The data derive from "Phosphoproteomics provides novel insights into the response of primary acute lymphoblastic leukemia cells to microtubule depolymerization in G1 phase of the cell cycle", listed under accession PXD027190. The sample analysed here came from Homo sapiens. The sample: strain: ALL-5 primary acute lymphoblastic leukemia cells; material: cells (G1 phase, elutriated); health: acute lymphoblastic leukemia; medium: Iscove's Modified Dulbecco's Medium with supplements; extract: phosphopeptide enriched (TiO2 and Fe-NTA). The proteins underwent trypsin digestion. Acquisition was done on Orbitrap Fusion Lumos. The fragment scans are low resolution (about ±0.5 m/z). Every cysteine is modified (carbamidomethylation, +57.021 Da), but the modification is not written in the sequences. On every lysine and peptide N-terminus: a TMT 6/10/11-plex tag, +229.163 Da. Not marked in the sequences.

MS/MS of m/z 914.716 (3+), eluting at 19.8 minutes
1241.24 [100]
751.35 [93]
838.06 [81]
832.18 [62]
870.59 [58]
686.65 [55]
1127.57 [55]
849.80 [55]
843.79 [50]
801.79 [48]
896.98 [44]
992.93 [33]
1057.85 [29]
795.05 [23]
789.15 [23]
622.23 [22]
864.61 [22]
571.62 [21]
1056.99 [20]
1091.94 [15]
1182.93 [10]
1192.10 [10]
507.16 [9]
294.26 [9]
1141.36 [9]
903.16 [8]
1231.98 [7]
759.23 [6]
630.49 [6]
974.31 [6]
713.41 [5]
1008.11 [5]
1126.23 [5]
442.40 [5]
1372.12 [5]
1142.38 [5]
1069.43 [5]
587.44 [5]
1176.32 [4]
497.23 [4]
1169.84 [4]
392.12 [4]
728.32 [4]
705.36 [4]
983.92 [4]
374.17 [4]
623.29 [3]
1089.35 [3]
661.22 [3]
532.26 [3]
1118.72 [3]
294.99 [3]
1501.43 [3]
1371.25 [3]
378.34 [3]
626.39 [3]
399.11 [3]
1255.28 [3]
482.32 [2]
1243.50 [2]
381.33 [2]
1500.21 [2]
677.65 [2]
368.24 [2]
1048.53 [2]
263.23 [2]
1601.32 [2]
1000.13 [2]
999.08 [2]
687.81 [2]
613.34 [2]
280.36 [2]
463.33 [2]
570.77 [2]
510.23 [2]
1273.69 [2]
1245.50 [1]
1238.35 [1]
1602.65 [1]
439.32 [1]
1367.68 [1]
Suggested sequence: KPAQEETEETS[Phospho]SQES[Phospho]AEED (confidence 55%); KPAQEETEETSS[Phospho]QES[Phospho]AEED (confidence 30%); KPAQEETEET[Phospho]SSQES[Phospho]AEED (confidence 10%)
Same sequence; the site is what is uncertain.
From protein: High mobility group protein HMGI-C (HMGA2, P52926)
Taxon: Homo sapiens
Precursor neutral mass: 2741.126 Da
Peak assignments (top candidate): 263.23: y2, 294.26: b1^2, 374.17: y3-18, 378.34: b3^2, 392.12: y3, 442.40: b4^2, 507.16: b5^2, 532.26: y5-98, 571.62: b6^2, 587.44: b1, 622.23: b7^2, 661.22: y6-98, 686.65: b8^2, 751.35: b9^2, 759.23: y6, 789.15: y7-98, 801.79: b10^2, 974.31: y8, 992.93: b13^2, 1008.11: b14-98^2, 1056.99: b14^2, 1091.94: b15-98^2, 1141.36: y9, 1142.38: y9 isotope, 1176.32: b16^2, 1371.25: y11, 1601.32: y13